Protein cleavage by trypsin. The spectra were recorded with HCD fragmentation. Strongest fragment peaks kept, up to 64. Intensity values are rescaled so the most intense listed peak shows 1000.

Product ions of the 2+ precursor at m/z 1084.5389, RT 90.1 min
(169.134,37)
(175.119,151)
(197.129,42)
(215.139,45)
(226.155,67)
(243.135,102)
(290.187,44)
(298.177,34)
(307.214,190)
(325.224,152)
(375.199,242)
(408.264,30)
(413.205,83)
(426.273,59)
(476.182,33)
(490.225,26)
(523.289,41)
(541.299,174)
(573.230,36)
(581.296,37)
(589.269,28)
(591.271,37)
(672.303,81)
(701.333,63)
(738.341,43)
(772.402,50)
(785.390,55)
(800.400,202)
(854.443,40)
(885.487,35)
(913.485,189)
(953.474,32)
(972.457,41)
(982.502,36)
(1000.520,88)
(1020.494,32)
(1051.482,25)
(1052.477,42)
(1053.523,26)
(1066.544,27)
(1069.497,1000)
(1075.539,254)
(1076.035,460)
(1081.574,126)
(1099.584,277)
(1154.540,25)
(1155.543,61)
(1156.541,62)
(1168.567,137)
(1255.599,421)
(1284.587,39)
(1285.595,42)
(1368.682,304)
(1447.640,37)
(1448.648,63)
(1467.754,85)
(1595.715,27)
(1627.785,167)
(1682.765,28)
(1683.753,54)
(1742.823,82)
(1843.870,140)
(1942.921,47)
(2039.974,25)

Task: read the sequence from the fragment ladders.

The precursor has m/z 1084.5389 and charge 2+, which gives a neutral mass of 2167.063 Da.

We read the y series from the C-terminus, starting from water plus a proton (19.018):
y1 175.119: +156.101 = R
y3 375.199: +200.080 = a gap consistent with A + E
y4 490.225: +115.026 = D
y5 591.271: +101.046 = T
y6 738.341: +147.070 = F
y 1069.497: +331.156 = a stretch that the mass alone does not identify
y 1168.567: +99.070 = V
y 1255.599: +87.032 = S
y 1368.682: +113.083 = L/I
y 1467.754: +99.072 = V
y 1627.785: +160.031 = C(+57.02)
y 1742.823: +115.038 = D
y 1843.870: +101.047 = T
y 1942.921: +99.051 = V
y 2039.974: +97.053 = P
Delta mass, final y ion to intact peptide (MH+): 128.10 = K

b series from the N-terminal end, starting value H+ (1.007):
b2 226.155: +225.148 = a gap consistent with K + P
b3 325.224: +99.069 = V
b4 426.273: +101.049 = T
b5 541.299: +115.026 = D
b6 701.333: +160.034 = C(+57.02)
b7 800.400: +99.067 = V
b8 913.485: +113.085 = L/I
b9 1000.520: +87.035 = S
b10 1099.584: +99.064 = V

Combined: KPVTDC(+57.02)VLSV{331.156}FTD{200.080}R. These steps give only the mass of each gap. Any L could be I.

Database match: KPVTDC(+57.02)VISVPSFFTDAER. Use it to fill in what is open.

The gap of 331.156 is PSF, calculated 331.153.
The gap of 200.080 is AE, calculated 200.080.
Whole peptide: calculated 2167.062 Da, measured 2167.063.

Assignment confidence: very high
Matched peaks:
169.134	int. PV-CO
175.119	y1+
197.129	int. PV
226.155	b2+
298.177	int. PVT
307.214	b3-H2O+
325.224	b3+
375.199	y3+
408.264	b4-H2O+
413.205	int. PVTD
426.273	b4+
476.182	int. VTDC(+57.02)
490.225	y4+
523.289	b5-H2O+
541.299	b5+
591.271	y5+
672.303	int. PVTDC(+57.02)V
701.333	b6+
738.341	y6+
772.402	a7+
800.400	b7+
885.487	a8+
913.485	b8+
982.502	b9-H2O+
1000.520	b9+
1020.494	y18++
1051.482	y9-H2O+
1052.477	y9-NH3+
1069.497	y9+
1075.539	prec-H2O++
1076.035	prec-NH3++
1081.574	b10-H2O+
1099.584	b10+
1168.567	y10+
1255.599	y11+
1368.682	y12+
1467.754	y13+
1627.785	y14+
1742.823	y15+
1843.870	y16+
1942.921	y17+
2039.974	y18+